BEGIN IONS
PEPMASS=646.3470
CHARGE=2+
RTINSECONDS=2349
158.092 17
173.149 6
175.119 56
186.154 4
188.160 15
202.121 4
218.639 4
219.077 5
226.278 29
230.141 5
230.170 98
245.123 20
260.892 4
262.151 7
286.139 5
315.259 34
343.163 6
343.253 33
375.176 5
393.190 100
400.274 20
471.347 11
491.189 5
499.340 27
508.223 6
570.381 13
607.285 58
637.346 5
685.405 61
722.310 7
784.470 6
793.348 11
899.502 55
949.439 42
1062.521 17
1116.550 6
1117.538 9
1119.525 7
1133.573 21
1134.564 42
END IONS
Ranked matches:
1. [TMT6plex]-IGVADVDMSR - 99%
Mass error: -0.8 ppm
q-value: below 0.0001
From protein: SPRY domain-containing protein 4 (SPRYD4, Q8WW59)
Location: 102-111
Species: Homo sapiens
Neutral mass: 1290.679 Da
Residues the ladder does not order: none
What each peak is:
393.190: y3
230.170: intact tag
685.405: b5
607.285: y5
175.119: y1
899.502: b7
949.439: y9
315.259: a1
343.253: b1
499.340: b3
245.123: y2-NH3
400.274: b2
158.092: y1-NH3
570.381: b4
471.347: a3
793.348: y7
262.151: y2
722.310: y6
343.163: int GVAD
508.223: y4
784.470: b6
219.077: int MS
375.176: y3-H2O
286.139: int VAD
637.346: parent-H2O++
491.189: y4-NH3

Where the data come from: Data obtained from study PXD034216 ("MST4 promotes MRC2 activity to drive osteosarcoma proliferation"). The sample analysed here came from Homo sapiens. Conditions of this sample: strain: SaOS-2; material: osteosarcoma cells; tmt mix: MST4 overexpression and empty vector control, three replicates each. For digestion, trypsin was used. Instrument: Orbitrap Fusion; fragmentation: HCD.